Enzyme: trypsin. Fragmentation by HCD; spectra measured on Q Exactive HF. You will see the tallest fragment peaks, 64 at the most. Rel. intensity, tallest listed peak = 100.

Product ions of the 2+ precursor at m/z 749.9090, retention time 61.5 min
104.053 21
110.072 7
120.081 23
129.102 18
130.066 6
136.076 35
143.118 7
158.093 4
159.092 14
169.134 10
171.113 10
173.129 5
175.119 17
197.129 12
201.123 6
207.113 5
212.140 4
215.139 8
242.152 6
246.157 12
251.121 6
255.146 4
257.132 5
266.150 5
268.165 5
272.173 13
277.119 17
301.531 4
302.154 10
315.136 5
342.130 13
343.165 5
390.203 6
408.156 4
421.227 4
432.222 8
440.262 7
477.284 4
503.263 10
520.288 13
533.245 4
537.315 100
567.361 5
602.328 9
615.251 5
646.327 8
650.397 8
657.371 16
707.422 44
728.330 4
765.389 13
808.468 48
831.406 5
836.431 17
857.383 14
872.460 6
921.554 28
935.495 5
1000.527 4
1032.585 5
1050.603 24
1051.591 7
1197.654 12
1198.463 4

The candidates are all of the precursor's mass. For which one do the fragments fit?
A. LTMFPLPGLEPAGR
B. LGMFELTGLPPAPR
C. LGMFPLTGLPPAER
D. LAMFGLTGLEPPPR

Option: B; peptide: LGMFELTGLPPAPR. Totals of matched b and y ions: 2 for A, 12 for B, 5 for C and 2 for D.

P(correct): 0.99
Peak labels: Imm-M 104.053; Imm-F 120.081; a2 143.118; y1-NH3 158.093; b2 171.113; y1 175.119; internal-LT-H2O 197.129; internal-LT 215.139; y2-NH3 255.146; internal-PPA 266.150; internal-GLP 268.165; y2 272.173; internal-FE 277.119; b3 302.154; internal-FEL 390.203; internal-MFE 408.156; y4 440.262; y5-NH3 520.288; y5 537.315; y6 650.397; y7 707.422; y8 808.468; b8-H2O 831.406; y9 921.554; y10-H2O 1032.585; y10 1050.603; y11 1197.654